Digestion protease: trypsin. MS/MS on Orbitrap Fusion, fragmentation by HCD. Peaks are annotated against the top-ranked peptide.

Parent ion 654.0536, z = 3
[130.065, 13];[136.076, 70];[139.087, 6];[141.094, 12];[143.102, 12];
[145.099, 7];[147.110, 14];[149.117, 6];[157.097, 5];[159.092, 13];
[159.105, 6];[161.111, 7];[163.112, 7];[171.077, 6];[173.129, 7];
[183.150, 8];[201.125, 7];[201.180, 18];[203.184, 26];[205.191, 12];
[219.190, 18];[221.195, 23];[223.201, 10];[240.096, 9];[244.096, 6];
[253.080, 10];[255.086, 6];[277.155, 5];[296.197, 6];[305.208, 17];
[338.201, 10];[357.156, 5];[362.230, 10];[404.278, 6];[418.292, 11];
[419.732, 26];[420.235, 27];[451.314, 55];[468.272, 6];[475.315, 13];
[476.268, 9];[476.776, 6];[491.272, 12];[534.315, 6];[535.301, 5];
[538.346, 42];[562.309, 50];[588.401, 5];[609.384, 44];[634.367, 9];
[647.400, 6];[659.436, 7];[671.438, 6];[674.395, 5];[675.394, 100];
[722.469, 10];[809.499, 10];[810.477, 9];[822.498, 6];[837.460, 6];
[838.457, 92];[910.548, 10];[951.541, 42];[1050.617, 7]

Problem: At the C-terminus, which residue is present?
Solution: K (lysine).

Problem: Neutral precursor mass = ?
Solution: Neutral mass: 1959.139 Da; formula: (m/z − 1.00728) × 3.

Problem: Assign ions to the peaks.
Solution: 451.31 is y1 +K(itraq8), 538.35 is y2 +S, 609.38 is y3 +A, 722.47 is y4 +L, 809.50 is y5 +S, 910.55 is y6 +T, 420.24 is b1 +(itraq8)-D, 491.27 is b2 +A, 562.31 is b3 +A, 675.39 is b4 +I, 838.46 is b5 +Y, 951.54 is b6 +L, 1050.62 is b7 +V, 534.32 is a3, 647.40 is a4, 277.16 is int. IY, 136.08 is Imm-Y

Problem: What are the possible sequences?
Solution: (itraq8)-DAAIYLVTSLASK(itraq8)
Conf.: confident
Lower-ranked matches: nothing close

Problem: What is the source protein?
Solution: Exportin-2 (CSE1L, A0A0B8RZM8), residues 428 to 440.

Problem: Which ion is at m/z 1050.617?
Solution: m/z 1050.617 corresponds to b7, i.e. the first 7 residues (DAAIYLV), charge 1+.

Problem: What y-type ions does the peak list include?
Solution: y1, y2, y3, y4, y5 and y6.

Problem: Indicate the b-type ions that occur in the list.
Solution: b1, b2, b3, b4, b5, b6 and b7.